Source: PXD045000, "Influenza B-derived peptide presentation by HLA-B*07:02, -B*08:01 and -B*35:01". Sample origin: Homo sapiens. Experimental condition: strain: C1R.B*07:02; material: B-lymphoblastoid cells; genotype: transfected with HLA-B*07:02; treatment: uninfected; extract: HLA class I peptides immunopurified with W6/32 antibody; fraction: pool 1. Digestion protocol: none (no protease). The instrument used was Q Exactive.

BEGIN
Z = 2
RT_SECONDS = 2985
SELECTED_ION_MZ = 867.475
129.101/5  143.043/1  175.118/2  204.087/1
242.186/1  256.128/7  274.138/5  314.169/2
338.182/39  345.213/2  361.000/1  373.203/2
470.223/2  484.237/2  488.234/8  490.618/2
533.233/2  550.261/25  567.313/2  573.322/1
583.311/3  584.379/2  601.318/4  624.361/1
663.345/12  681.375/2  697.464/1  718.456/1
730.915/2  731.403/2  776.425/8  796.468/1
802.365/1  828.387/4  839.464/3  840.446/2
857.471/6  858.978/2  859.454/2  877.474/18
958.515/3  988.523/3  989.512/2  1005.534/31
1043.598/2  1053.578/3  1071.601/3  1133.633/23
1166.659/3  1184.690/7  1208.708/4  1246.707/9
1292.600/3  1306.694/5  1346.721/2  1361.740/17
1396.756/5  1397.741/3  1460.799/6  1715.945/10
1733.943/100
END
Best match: SSVVDLKQTIIPDYR
P(correct): 0.99
Lower-ranked matches: none found
PTMs: none; Elemental formula: C77H128N20O25; Calculated mass: 1732.9359 Da; Intensity explained: 85%; Cleavages seen: 11 of 14; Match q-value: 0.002
Peak annotations:
mz,ion
175.118,y(1)
338.182,y(2)
550.261,y(4)
663.345,y(5)
776.425,y(6)
877.474,y(7)
1005.534,y(8)
1133.633,y(9)
567.313,y(9)^2+
1246.707,y(10)
1361.740,y(11)
681.375,y(11)^2+
1460.799,y(12)
730.915,y(12)^2+
274.138,b(3)
373.203,b(4)
488.234,b(5)
601.318,b(6)
857.471,b(8)
958.515,b(9)
1071.601,b(10)
1184.690,b(11)
1396.756,b(13)
533.233,y(4)-NH3
859.454,y(7)-H2O
256.128,b(3)-H2O
470.223,b(5)-H2O
583.311,b(6)-H2O
839.464,b(8)-H2O
840.446,b(8)-NH3
1053.578,b(10)-H2O
345.213,a(4)
573.322,a(6)
1733.943,p
242.186,int. LK
314.169,int. VVD